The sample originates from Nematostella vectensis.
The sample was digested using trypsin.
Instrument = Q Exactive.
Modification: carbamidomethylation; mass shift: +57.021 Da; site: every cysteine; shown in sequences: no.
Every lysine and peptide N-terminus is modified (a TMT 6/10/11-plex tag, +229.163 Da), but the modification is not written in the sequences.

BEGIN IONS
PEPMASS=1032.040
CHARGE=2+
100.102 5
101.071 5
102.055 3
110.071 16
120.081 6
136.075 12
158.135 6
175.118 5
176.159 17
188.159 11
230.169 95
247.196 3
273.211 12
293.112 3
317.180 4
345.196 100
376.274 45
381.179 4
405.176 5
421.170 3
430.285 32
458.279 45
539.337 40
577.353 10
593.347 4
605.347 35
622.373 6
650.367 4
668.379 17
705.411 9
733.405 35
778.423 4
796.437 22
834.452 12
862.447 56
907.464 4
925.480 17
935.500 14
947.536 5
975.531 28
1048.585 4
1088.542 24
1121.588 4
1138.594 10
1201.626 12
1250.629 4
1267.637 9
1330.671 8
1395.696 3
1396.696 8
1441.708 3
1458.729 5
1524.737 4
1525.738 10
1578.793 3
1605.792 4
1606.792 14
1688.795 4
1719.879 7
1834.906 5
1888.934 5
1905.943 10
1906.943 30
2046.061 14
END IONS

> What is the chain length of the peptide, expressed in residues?
The peptide has 12 residues.

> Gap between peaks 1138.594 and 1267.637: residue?
The observed gap, 129.043, agrees with the residue mass of glutamate (E), 129.043.

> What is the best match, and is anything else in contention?
DIFQEIYEQEYK (99%)

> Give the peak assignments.
mz,ion
101.071,imm(Q)
102.055,imm(E)
120.081,imm(F)
136.075,imm(Y)
230.169,intact tag
293.112,int. YE
345.196,b1
376.274,y1
405.176,int. FQE
421.170,int. YEQ
430.285,a2
458.279,b2
539.337,y2
577.353,a3
605.347,b3
650.367,y3-H2O
668.379,y3
705.411,a4
733.405,b4
778.423,y4-H2O
796.437,y4
834.452,a5
862.447,b5
907.464,y5-H2O
925.480,y5
947.536,a6
975.531,b6
1088.542,y6
1138.594,b7
1201.626,y7
1267.637,b8
1330.671,y8
1395.696,b9
1441.708,y9-NH3
1458.729,y9
1524.737,b10
1605.792,y10

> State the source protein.
Isocitrate dehydrogenase [NADP] (NEMVEDRAFT_v1g185113, A7S378), residues 224 to 235.